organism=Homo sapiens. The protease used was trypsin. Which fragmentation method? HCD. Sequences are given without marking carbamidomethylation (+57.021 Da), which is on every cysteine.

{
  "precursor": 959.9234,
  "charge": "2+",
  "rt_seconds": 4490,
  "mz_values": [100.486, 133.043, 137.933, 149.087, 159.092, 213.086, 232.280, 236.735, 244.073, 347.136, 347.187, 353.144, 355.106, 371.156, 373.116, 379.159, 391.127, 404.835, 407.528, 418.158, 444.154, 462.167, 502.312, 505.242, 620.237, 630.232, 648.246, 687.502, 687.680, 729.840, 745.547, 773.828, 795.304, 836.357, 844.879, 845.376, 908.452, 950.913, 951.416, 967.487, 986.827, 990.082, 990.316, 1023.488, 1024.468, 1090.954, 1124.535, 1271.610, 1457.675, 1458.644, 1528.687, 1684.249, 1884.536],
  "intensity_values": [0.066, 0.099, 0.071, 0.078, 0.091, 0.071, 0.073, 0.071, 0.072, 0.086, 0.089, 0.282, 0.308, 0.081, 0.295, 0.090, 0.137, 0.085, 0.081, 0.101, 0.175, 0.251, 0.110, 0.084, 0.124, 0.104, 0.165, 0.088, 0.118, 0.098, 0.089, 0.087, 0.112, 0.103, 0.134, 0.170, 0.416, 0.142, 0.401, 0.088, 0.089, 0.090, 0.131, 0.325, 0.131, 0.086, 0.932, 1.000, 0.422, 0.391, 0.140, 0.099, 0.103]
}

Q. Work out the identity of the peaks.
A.
* 502.312 = y4
* 908.452 = y7
* 1023.488 = y8
* 1124.535 = y9
* 1271.610 = y10
* 1457.675 = y11
* 844.879 = y13++
* 391.127 = b3
* 462.167 = b4
* 648.246 = b5
* 795.304 = b6
* 836.357 = y13-NH3++
* 213.086 = b2-H2O
* 373.116 = b3-H2O
* 444.154 = b4-H2O
* 630.232 = b5-H2O
* 950.913 = p-H2O++
* 951.416 = p-NH3++
* 418.158 = int(CAW)
* 133.043 = Imm-C(cam)
* 159.092 = Imm-W
* 845.376 = y13++ M+1

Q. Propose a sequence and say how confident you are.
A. ETCAWFTDNYEQARK (99%)

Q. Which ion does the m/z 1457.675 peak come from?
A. The annotation at m/z 1457.675 is y11, which stands for the last 11 residues (WFTDNYEQARK), charge 1+.

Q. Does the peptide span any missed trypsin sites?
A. Yes: after R14 (1 in all).

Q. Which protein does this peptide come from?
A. GDP-L-fucose synthase (GFUS, Q13630), residues 307 to 321.